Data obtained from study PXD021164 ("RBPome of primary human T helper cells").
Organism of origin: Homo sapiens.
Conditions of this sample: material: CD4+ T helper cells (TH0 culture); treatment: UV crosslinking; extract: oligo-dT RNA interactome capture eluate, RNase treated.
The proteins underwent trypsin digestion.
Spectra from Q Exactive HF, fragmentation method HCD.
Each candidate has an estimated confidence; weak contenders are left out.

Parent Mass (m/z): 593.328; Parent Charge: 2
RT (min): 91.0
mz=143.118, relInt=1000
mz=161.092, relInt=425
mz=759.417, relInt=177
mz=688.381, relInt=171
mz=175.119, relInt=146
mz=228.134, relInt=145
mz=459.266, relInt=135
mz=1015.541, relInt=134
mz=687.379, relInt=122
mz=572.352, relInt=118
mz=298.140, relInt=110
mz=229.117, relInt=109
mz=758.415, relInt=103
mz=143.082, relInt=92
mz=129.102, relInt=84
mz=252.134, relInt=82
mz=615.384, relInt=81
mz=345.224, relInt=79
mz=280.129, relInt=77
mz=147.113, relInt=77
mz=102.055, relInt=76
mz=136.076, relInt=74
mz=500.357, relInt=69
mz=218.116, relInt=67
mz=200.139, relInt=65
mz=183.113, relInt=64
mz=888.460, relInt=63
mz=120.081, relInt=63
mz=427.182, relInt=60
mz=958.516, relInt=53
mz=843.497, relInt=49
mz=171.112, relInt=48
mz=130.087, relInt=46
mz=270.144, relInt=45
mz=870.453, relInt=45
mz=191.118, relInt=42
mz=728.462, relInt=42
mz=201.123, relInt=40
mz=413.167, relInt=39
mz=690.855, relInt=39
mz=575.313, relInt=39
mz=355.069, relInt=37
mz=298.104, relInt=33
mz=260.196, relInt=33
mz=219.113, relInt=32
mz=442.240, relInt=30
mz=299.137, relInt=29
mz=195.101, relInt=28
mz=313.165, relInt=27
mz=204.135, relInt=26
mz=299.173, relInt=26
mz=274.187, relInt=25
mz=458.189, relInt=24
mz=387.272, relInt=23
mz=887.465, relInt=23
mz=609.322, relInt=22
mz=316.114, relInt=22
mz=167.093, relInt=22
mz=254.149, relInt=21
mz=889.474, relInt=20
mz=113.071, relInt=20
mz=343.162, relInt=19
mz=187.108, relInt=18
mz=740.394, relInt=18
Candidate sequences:
- (+57.02)-LGDDIDLIVR: 0.85
Modified residues: carbamidomethylation on the N-terminus | Formula: C51H88N14O18 | Monoisotopic mass: 1184.6401 Da | Explained intensity: 37% | Bonds covered: 9 of 9 | From protein: Eukaryotic translation initiation factor 3 subunit D (EIF3D, O15371) | Protein positions: 365-374 | Measured neutral mass: 1184.641 Da | Residues the ladder does not order: none
Assignments:
143.12,a(1)
171.11,b(1)
175.12,y(1)
200.14,a(2)
228.13,b(2)
274.19,y(2)
343.16,b(3)
387.27,y(3)
458.19,b(4)
500.36,y(4)
615.38,y(5)
728.46,y(6)
843.50,y(7)
958.52,y(8)
1015.54,y(9)